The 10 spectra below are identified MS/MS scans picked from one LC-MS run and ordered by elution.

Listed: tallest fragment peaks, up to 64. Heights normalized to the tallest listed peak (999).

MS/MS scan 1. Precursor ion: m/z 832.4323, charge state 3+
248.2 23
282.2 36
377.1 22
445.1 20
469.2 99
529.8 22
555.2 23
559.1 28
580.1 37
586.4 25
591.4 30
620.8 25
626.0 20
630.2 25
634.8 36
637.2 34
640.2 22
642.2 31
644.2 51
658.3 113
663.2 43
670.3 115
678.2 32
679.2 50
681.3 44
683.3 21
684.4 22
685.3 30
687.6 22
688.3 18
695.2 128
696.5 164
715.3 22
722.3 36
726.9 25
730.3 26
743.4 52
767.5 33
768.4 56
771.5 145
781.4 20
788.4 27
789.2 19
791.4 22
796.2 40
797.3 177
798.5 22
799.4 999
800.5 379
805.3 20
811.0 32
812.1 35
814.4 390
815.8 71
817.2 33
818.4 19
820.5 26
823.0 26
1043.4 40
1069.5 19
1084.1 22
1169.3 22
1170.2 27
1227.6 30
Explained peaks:
y7+	730.3
y10+	1043.4
y12+	1227.6
y13++	658.3
b10++	683.3
b11++	726.9
b18++	1084.1
a4+	670.3
Peptide candidates:
1. [+229.1629]-QSRPANK[+42.0106]QSPSPSEVSQSPGR (0.90)
Protein match: Peregrin (BRPF1, P55201)

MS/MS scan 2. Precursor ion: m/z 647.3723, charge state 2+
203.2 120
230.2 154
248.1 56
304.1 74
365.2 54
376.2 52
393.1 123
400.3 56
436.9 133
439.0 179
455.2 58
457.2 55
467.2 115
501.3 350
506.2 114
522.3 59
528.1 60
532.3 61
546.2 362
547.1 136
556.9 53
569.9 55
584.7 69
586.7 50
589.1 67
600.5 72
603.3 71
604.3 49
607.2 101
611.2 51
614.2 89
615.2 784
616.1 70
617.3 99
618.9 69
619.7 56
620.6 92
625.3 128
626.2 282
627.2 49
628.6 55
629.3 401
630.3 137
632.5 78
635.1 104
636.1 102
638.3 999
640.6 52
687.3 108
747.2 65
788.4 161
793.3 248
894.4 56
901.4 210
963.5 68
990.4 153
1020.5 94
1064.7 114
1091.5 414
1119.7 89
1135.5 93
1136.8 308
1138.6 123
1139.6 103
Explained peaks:
y4+	501.3
y5+	630.3
y6+	687.3
y7+	788.4
y8+	901.4
b1+	393.1
b2+	506.2
b3+	607.2
b5+	793.3
b6+	963.5
b7+	1020.5
b8+	1119.7
b3-H2O+	589.1
a1+	365.2
a8+	1091.5
p-H2O++	638.3
Peptide candidates:
1. [+229.1629]-YLTGEK[+42.0106]GVR (0.99)
Protein match: Egl nine homolog 1 (EGLN1, Q9GZT9)

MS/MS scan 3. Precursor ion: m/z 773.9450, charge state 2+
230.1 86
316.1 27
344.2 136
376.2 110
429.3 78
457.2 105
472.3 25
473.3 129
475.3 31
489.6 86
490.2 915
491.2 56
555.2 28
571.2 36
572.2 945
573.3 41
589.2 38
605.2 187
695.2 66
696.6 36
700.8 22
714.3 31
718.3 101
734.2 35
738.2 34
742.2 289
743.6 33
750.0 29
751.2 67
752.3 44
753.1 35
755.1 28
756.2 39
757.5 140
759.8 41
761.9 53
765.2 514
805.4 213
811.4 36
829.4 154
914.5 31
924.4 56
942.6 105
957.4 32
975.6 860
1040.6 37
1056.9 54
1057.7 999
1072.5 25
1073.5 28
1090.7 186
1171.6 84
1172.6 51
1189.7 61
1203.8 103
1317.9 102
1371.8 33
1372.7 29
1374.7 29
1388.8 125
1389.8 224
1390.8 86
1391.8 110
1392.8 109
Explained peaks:
y1+	376.2
y2+	490.2
y3+	605.2
y4+	718.3
y5+	805.4
y6+	975.6
y7+	1090.7
y8+	1203.8
b1+	344.2
b2+	457.2
b3+	572.2
b4+	742.2
b5+	829.4
b6+	942.6
b7+	1057.7
b8+	1171.6
y2-H2O+	472.3
y2-NH3+	473.3
y6-H2O+	957.4
y7-H2O+	1072.5
y7-NH3+	1073.5
b3-NH3+	555.2
b5-H2O+	811.4
b6-H2O+	924.4
b7-NH3+	1040.6
a1+	316.1
a2+	429.3
a6+	914.5
p-H2O++	765.2
y2+ 13C	491.2
b3+ 13C	573.3
b8+ 13C	1172.6
Peptide candidates:
1. [+229.1629]-NLDK[+42.0106]SIDNK[+229.1629] (0.99)

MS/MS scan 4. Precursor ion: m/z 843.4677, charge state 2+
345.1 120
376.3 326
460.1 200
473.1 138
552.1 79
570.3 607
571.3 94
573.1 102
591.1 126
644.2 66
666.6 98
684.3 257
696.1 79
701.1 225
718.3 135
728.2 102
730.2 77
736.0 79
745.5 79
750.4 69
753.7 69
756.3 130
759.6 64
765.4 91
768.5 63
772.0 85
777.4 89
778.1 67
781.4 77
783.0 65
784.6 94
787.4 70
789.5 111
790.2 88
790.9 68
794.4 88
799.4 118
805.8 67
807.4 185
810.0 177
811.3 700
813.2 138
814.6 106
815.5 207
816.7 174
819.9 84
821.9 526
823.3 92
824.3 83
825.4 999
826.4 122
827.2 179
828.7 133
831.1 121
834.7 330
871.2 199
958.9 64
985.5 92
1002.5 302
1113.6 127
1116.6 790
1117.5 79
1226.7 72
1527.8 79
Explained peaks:
y1+	376.3
y2+	473.1
y3+	570.3
y5+	815.5
y6+	985.5
y7+	1113.6
y8+	1226.7
b1+	345.1
b2+	460.1
b3+	573.1
b4+	701.1
b5+	871.2
b6+	1002.5
b7+	1116.6
y4+ or b4-NH3+	684.3
p-H2O++	834.7
y3+ 13C	571.3
b7+ 13C	1117.5
Peptide candidates:
1. [+229.1629]-DDIQK[+42.0106]MNPPK[+229.1629] (0.99)

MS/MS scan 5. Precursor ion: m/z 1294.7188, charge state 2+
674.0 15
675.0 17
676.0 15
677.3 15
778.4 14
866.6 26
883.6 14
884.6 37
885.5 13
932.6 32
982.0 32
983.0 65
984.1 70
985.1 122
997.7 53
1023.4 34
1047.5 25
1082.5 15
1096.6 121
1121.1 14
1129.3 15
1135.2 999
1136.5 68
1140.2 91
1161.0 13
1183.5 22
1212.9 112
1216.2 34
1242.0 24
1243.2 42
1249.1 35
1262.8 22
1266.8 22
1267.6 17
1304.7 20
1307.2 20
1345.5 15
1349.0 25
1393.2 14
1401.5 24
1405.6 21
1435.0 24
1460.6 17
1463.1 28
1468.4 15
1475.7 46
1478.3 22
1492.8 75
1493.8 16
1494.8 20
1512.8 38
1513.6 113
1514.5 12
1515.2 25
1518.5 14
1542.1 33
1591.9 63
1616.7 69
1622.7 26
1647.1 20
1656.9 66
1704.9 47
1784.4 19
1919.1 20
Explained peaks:
y6+	932.6
y7+	1047.5
y11+	1405.6
y12+	1492.8
y13+	1591.9
y14+	1704.9
b6+	884.6
b7+	997.7
b8+	1096.6
b13+	1542.1
b14+	1656.9
y12-NH3+	1475.7
b6-H2O+	866.6
b10-H2O+	1266.8
b6+ 13C	885.5
y12+ 13C	1493.8
Peptide candidates:
1. [+229.1629]-AAQK[+42.0106]TLLVSTSAVDNNEAQK[+229.1629] (0.90)
Protein match: RNA-binding protein 26 (RBM26, Q5T8P6)

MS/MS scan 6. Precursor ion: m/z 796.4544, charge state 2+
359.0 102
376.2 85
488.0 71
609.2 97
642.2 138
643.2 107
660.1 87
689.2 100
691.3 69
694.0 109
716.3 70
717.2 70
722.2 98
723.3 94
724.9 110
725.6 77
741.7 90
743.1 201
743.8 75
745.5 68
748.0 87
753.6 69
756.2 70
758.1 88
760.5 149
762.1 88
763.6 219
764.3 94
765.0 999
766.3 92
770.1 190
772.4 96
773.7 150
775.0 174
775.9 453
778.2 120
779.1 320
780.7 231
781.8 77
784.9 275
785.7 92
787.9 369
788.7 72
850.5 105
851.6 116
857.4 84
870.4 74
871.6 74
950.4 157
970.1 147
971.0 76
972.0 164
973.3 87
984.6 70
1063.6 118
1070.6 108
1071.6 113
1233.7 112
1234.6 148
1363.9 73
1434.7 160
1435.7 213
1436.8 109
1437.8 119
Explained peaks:
y7+	870.4
y9+	1070.6
y10+	1233.7
b1+	359.0
b3+	609.2
b4+	722.2
b5+	850.5
y6-NH3+	725.6
p-H2O++	787.9
Peptide candidates:
1. [+229.1629]-EYSLQVLK[+42.0106]NAR (0.90)
Protein match: Serine hydroxymethyltransferase, mitochondrial (SHMT2, P34897)

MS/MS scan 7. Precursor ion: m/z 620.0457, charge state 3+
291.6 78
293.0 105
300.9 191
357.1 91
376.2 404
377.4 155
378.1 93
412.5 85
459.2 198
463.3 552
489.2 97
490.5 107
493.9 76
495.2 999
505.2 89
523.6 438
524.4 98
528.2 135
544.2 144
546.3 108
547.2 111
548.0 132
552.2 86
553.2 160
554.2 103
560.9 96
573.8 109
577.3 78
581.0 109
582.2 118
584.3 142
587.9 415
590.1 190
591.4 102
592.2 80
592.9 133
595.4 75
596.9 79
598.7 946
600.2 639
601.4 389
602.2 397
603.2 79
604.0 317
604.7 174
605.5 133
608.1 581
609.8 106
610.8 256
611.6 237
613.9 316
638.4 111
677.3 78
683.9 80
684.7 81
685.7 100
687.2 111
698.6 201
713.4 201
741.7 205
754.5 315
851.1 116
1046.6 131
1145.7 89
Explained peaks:
y1+	376.2
y2+	463.3
y3+	600.2
y3++	300.9
y4+	713.4
b4+	584.3
b5+	754.5
b6++	459.2
b7+	1046.6
b7++	523.6
b8+	1145.7
b8++	573.8
b10++	698.6
b11+++	495.2
Peptide candidates:
1. [+229.1629]-IVAAK[+42.0106]YEVIHSK[+229.1629] (0.99)
Protein match: PHD finger protein 3 (PHF3, Q92576)

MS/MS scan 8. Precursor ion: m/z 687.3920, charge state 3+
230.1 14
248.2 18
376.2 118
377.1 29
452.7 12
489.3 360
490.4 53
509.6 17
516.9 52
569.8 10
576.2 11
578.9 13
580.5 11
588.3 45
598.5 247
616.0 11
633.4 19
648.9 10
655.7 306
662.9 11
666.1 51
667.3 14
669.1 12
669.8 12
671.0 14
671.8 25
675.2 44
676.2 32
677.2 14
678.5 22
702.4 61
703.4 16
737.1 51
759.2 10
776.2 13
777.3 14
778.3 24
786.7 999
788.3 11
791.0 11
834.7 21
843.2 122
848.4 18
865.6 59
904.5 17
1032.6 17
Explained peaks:
y1+	376.2
y2+	489.3
y3+	588.3
y4+	702.4
y5+	865.6
y10++	778.3
b3+	675.2
b6++	516.9
b7++	598.5
b9++	737.1
b10++	786.7
b11++ or y11-H2O++	843.2
y1+ 13C	377.1
y2+ 13C	490.4
y4+ 13C	703.4
Peptide candidates:
1. [+229.1629]-QFK[+42.0106]TQQYYNVLK[+229.1629] (0.99)
Protein match: Medium-chain acyl-CoA ligase ACSF2, mitochondrial (ACSF2, Q96CM8)

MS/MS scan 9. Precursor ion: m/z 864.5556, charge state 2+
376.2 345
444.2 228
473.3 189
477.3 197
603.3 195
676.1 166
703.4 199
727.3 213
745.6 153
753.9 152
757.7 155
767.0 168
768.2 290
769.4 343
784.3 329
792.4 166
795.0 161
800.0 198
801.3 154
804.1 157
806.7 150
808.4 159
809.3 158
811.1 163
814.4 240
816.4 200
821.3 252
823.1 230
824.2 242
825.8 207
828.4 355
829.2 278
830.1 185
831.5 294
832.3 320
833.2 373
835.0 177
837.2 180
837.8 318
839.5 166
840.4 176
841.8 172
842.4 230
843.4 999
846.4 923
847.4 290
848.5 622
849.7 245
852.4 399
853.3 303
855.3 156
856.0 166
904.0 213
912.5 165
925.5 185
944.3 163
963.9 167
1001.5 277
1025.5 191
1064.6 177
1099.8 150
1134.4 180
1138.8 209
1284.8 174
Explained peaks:
y1+	376.2
y2+	477.3
y4+	703.4
y5+	816.4
y7+	1001.5
y9+	1284.8
b2+	444.2
b4+	727.3
b5+	784.3
b6+	912.5
b7+	1025.5
p-H2O++	855.3
Peptide candidates:
1. [+229.1629]-VDK[+42.0106]IGQILLTK[+229.1629] (0.99)
Protein match: Nuclear receptor coactivator 6 (NCOA6, Q14686)

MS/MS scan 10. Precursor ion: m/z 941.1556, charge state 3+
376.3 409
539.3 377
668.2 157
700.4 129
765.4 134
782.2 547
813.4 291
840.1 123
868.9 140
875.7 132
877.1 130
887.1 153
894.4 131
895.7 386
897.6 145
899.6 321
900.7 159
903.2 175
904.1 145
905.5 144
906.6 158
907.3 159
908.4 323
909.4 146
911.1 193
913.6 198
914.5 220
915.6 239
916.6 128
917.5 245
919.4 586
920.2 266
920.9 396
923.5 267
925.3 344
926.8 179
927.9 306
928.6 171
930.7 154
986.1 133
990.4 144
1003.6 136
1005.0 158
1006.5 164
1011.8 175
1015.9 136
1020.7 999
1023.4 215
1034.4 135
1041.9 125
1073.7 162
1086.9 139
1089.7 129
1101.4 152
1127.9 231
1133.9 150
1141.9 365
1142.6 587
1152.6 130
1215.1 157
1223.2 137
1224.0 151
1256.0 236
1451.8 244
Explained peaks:
y1+	376.3
y2+	539.3
y4+	782.2
y5+	895.7
y7+	1152.6
y9+	1451.8
y14++	1005.0
b4+	700.4
b5+	813.4
b15++	1020.7
b17++	1141.9
b18++	1224.0
y4-NH3+	765.4
y6-NH3+	1006.5
b6-H2O+	923.5
a6+	913.6
Peptide candidates:
1. [+229.1629]-LEDLLQDAQDEK[+42.0106]EQLNEYK[+229.1629] (0.99)
Protein match: Plectin (PLEC, Q15149)

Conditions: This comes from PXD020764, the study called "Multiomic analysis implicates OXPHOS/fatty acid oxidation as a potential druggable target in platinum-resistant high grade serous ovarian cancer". This one is from Homo sapiens. Paired high grade serous ovarian cancer cell lines taken from three patients before and after acquiring platinum resistance were treated with carboplatin (8 and 24 hours) or vehicle, in biological triplicate, and profiled by multiomics to find pathways linked to resistance. These runs are the acetylome of the cell lines, multiplexed as six TMT-10plex groups, each with a pooled bridge channel. Sample details: material: cells; health: high grade serous ovarian cancer; extract: acetyl-lysine peptide enrichment (acetylome); multiplexed conditions: cell line pairs (platinum-sensitive and resistant), carboplatin 8 h, 24 h or vehicle, plus bridge channel. The sample was digested using trypsin. Spectra were acquired by CID fragmentation; the instrument was Orbitrap Fusion. Fragments were measured at unit resolution, so match them within 0.5 m/z.